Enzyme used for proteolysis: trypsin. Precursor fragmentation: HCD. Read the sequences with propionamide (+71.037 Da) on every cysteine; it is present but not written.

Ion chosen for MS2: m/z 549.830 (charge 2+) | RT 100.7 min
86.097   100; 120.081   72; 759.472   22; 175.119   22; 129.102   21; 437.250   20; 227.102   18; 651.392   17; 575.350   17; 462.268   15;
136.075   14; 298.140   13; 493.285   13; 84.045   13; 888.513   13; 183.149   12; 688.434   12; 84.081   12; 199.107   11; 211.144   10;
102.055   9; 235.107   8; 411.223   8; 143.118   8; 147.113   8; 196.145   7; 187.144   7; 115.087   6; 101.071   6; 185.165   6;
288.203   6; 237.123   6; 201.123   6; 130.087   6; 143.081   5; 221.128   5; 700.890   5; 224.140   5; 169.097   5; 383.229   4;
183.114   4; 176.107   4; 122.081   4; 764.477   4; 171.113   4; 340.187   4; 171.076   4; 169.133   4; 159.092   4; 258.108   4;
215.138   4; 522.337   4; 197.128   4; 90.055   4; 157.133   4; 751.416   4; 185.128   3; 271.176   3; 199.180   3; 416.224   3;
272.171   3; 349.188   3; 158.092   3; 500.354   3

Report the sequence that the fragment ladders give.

For precursor m/z 549.830 and charge 2+: neutral mass 1097.645 Da.

We read the y series from the C-terminus, starting from water plus a proton (19.018):
y1 175.119: +156.101 = R
y2 288.203: +113.084 = L/I
y? 462.268: +174.065 = perhaps C(+71.04), or S + S
y? 575.350: +113.082 = L/I
y? 688.434: +113.084 = L/I
y? 759.472: +71.038 = A
y? 888.513: +129.041 = E
Step from the final y ion to the whole peptide (MH+): 210.14 = maybe L/I + P; order not shown

b-ion series, N-terminus onward, starting at 1.007 (a proton):
b2 211.144: +210.137 = maybe L/I + P; order not shown
b3 340.187: +129.043 = E
b4 411.223: +71.036 = A

What the steps support is [210.137 Da]EALL[174.065 Da]LR; they leave the rest open. L is written for L/I.

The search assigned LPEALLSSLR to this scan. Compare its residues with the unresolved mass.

LP weighs 210.137, for the gap of 210.137.
SS weighs 174.064, for the gap of 174.065.
Its calculated mass is 1097.644 Da, and the precursor gives 1097.645.

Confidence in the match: almost certain, 99%
Ion assignments: y1 at 175.119, y2 at 288.203, y4 at 462.268, y5 at 575.350, y6 at 688.434, y7 at 759.472, y8 at 888.513, y9²⁺ at 493.285, b2 at 211.144, b3 at 340.187, b4 at 411.223, y1-NH3 at 158.092, y2-NH3 at 271.176, a2 at 183.149, a4 at 383.229, internal-PEA at 298.140, Imm-E-H2O at 84.045, Imm-L/I at 86.097, Imm-E at 102.055